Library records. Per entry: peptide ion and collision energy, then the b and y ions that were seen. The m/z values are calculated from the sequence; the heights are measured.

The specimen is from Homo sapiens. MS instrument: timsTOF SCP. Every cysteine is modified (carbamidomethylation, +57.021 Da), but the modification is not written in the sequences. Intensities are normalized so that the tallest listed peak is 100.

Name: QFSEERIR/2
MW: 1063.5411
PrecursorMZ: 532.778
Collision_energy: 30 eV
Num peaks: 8
288.203 72 y2
444.304 39 y3
573.347 50 y4
702.389 100 y5
777.353 57 b6
789.421 58 y6
890.437 39 b7
936.490 53 y7

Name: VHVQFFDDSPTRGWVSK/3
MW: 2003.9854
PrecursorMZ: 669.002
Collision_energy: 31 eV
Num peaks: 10
234.145 53 y2
237.135 22 b2
509.277 82 y9^2
566.791 47 y10^2
611.330 51 b5
835.402 47 y14^2
873.425 48 b7
884.936 100 y15^2
929.947 37 b16^2
1075.484 22 b9

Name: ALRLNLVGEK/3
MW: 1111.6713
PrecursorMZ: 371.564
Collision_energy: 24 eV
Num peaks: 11
333.177 100 y3
341.224 51 b6^2
341.230 32 b3
432.245 59 y4
454.314 28 b4
464.782 40 y8^2
521.324 39 y9^2
545.329 40 y5
568.357 61 b5
659.372 42 y6
681.441 57 b6

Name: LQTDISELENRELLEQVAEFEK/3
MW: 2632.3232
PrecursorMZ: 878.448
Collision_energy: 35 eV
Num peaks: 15
242.150 51 b2
458.225 60 b4
571.309 44 b5
623.304 45 y5
714.852 64 b12^2
722.372 53 y6
771.394 37 b13^2
850.430 46 y7
892.457 59 b15^2
900.467 94 b8
979.473 85 y8
988.502 24 y16^2
1029.510 100 b9
1032.018 75 y17^2
1196.598 47 y20^2

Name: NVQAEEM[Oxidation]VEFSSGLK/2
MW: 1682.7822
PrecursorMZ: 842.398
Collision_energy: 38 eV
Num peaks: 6
342.177 43 b3
491.282 100 y5
542.257 64 b5
671.299 55 b6
767.393 51 y7
1013.497 31 y9

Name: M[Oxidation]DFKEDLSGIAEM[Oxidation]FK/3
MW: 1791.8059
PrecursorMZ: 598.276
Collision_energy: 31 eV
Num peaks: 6
506.263 100 y9^2
667.276 95 b5
754.380 70 y6
895.387 67 b7
898.434 88 y8
1039.440 71 b9

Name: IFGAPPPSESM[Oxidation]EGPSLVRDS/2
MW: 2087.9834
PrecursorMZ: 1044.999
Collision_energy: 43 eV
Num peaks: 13
261.160 37 b2
318.181 73 b3
377.178 73 y3
389.218 42 b4
476.246 100 y4
486.271 18 b5
583.324 35 b6
589.330 68 y5
676.362 58 y6
680.377 21 b7
773.415 54 y7
896.451 42 b9
959.479 27 y9

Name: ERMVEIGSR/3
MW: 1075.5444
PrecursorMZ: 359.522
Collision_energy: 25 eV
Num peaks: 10
216.632 6 y4^2
262.151 85 y2
286.151 59 b2
319.172 51 y3
417.191 95 b3
432.257 94 y4
516.260 100 b4
561.299 34 y5
645.302 58 b5
660.367 32 y6

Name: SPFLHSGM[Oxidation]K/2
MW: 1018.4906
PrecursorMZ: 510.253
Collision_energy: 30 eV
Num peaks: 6
332.160 100 b3
438.202 66 y4
445.245 49 b4
575.261 35 y5
582.303 62 b5
835.413 36 y7

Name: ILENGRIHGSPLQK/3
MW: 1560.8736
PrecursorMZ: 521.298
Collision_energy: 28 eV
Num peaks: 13
485.308 28 y4
539.294 100 b10^2
546.817 41 y10^2
572.340 27 y5
587.820 47 b11^2
603.839 37 y11^2
629.362 21 y6
644.362 56 b12^2
668.360 34 y12^2
683.383 37 b6
724.902 66 y13^2
766.421 30 y7
1077.580 17 b10

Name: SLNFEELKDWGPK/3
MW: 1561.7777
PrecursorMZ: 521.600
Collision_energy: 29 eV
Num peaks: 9
486.761 85 y8^2
487.266 83 y4
551.282 61 y9^2
602.293 76 y5
720.320 19 b6
730.388 43 y6
738.380 81 y12^2
833.404 67 b7
843.472 100 y7

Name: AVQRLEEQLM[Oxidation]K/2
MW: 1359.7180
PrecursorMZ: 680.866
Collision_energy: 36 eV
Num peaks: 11
294.148 56 y2
407.232 68 y3
535.291 76 y4
568.357 44 b5
664.333 57 y5
697.399 50 b6
793.376 56 y6
826.442 100 b7
954.500 27 b8
1062.561 28 y8
1067.584 70 b9

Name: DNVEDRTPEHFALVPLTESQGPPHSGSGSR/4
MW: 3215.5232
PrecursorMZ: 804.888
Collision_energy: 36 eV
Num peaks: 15
319.172 81 y3
441.215 65 y9^2
463.226 71 y5
469.726 89 y10^2
550.258 19 y6
577.271 40 y12^2
670.797 64 b11^2
687.317 33 y7
706.315 54 b12^2
762.857 87 b13^2
797.384 100 y16^2
812.392 57 b14^2
881.422 42 y9
938.444 63 y10
1066.502 45 y11

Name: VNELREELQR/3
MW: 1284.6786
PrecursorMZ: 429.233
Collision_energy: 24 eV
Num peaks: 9
303.178 24 y2
371.198 25 b6^2
415.728 58 y6^2
416.262 22 y3
472.270 15 y7^2
536.791 100 y8^2
545.304 26 y4
593.812 95 y9^2
674.347 17 y5